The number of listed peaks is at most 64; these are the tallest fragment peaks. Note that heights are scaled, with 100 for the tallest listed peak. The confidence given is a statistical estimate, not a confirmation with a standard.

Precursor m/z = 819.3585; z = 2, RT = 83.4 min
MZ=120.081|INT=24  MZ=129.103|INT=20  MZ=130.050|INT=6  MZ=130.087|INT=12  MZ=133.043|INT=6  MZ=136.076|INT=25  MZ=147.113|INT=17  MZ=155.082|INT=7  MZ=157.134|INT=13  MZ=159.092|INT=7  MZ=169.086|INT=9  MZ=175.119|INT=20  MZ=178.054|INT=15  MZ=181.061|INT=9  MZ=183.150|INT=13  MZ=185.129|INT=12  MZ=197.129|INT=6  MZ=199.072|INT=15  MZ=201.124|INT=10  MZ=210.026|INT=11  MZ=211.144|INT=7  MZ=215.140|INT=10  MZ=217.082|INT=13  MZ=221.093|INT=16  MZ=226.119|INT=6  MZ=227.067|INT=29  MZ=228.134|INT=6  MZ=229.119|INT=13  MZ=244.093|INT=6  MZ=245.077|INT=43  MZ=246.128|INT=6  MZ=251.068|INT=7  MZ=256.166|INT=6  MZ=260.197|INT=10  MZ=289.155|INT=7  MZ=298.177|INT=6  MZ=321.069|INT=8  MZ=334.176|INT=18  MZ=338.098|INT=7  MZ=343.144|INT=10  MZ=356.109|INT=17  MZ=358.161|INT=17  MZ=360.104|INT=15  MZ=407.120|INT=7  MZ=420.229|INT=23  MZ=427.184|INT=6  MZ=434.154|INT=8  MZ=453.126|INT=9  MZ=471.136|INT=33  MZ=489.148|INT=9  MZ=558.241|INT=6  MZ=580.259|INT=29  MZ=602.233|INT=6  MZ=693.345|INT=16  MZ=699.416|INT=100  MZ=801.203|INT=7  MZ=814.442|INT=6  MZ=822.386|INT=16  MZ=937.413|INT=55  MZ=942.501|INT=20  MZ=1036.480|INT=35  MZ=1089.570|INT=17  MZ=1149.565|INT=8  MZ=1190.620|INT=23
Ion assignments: 147.11 is y1 +K, 260.20 is y2 +I, 420.23 is y3 +C(+57.02), 580.26 is y4 +C(+57.02), 693.35 is y5 +L, 822.39 is y6 +E, 937.41 is y7 +D, 1036.48 is y8 +V, 1149.57 is y9 +L, 245.08 is b2 +ED, 489.15 is b4 +ED, 602.23 is b5 +L, 129.10 is y1-18, 130.09 is y1-17, 227.07 is b2-18, 356.11 is b3-18, 471.14 is b4-18, 217.08 is a2, 358.16 is int(EDL), 360.10 is int(DED), 434.15 is int(LC(+57.02)C(+57.02)), 133.04 is imm. C(cam)
Proposed peptide: EDEDLVDELC(+57.02)C(+57.02)IK
How sure: 99%
Modified residues: carbamidomethylation on C10 and carbamidomethylation on C11 | Molecular formula: C66H108N16O28S2 | Precursor error: +3.9 ppm | Bonds covered: 10 of 12 | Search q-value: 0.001 | Observed mass: 1636.702 Da | Peptide ends: one end was not made by the enzyme

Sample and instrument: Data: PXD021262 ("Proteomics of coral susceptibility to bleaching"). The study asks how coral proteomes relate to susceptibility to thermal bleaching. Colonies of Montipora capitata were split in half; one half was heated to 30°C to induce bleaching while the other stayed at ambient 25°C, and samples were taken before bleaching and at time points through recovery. Recorded for this sample: organism: Montipora capitata; material: coral tissue and skeletal matrix. Proteins were cut into peptides with trypsin. Note that the data were acquired on Q Exactive with HCD fragmentation.